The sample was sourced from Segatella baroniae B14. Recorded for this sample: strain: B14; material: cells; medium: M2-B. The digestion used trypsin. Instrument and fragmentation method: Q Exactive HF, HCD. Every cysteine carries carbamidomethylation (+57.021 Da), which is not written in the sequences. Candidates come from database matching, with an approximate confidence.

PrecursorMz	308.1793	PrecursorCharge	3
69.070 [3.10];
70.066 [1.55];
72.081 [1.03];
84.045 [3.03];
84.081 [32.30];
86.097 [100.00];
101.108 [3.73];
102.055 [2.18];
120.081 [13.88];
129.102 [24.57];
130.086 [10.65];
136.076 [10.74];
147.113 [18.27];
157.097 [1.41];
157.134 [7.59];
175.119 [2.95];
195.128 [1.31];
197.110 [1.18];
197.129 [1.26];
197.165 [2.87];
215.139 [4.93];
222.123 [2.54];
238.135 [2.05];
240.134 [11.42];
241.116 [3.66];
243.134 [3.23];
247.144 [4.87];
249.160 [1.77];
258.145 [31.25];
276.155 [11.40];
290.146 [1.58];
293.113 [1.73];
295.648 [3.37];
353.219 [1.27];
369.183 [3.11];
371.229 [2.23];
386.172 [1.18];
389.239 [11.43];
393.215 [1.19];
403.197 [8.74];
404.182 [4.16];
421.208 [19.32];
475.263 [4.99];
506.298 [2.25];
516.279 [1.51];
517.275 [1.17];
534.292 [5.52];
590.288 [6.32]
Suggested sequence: KEYLIEK, probability 0.99
Mods: none
Chemical formula: C43H71N9O13
Precursor error: -1.1 ppm
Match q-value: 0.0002
Organism: Segatella baroniae
Residues whose order the peaks leave open: K1-E2
Assignments: 84.045 (imm E-H2O) | 84.081 (imm K-NH3) | 86.097 (imm L/I) | 101.108 (a1) | 102.055 (imm E) | 129.102 (y1-H2O) | 130.086 (y1-NH3) | 136.076 (imm Y) | 147.113 (y1) | 215.139 (internal IE-CO) | 240.134 (b2-H2O) | 241.116 (b2-NH3) | 243.134 (internal IE) | 258.145 (b2) | 276.155 (y2) | 293.113 (internal EY) | 371.229 (y3-H2O) | 389.239 (y3) | 393.215 (a3) | 403.197 (b3-H2O) | 404.182 (b3-NH3) | 421.208 (b3) | 506.298 (a4) | 516.279 (b4-H2O) | 534.292 (b4)